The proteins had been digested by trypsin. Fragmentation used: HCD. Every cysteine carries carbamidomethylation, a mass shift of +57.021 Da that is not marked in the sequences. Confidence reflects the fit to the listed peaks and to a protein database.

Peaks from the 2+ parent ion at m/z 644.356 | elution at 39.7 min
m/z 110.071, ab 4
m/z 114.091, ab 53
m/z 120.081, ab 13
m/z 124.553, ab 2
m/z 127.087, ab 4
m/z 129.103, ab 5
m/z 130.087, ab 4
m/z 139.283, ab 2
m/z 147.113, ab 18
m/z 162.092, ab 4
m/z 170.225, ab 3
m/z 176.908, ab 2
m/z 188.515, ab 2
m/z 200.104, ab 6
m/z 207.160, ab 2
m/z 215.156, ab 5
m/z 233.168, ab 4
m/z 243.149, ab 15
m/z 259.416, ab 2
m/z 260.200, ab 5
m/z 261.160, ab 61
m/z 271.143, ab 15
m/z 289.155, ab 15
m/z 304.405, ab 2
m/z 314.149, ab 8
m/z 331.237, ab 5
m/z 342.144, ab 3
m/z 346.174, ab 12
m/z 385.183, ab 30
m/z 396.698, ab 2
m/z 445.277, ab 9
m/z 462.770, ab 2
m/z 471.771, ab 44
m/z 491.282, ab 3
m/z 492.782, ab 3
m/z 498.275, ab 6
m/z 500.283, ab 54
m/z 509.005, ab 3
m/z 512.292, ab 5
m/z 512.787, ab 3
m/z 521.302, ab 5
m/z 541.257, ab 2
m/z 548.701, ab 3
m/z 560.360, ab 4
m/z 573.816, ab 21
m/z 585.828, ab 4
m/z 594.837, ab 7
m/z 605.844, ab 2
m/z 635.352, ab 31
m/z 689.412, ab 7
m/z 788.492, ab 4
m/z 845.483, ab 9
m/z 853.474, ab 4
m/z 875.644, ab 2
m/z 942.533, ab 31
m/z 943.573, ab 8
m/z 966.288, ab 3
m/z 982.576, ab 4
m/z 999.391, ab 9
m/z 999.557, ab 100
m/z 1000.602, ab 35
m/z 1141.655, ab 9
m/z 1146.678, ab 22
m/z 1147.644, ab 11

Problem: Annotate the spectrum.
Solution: {"114.091": "a1", "120.081": "immonium F", "129.103": "y1-H2O", "130.087": "y1-NH3", "147.113": "y1", "260.200": "y2", "261.160": "a2", "271.143": "b2-H2O", "289.155": "b2", "346.174": "b3", "462.770": "y9-H2O++", "471.771": "y9++", "491.282": "y10-H2O++", "500.283": "y10++", "573.816": "y11++", "635.352": "prec-H2O++", "845.483": "y8", "942.533": "y9", "999.557": "y10"}

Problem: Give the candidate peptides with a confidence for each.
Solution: (ac)-VFGPGVERSGLK 0.99

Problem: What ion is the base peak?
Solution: It is y10 at m/z 999.557: the last 10 residues (GPGVERSGLK), charge 1+.

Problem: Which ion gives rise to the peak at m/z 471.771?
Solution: Assignment for m/z 471.771: y9++, i.e. the last 9 residues (PGVERSGLK), charge 2+.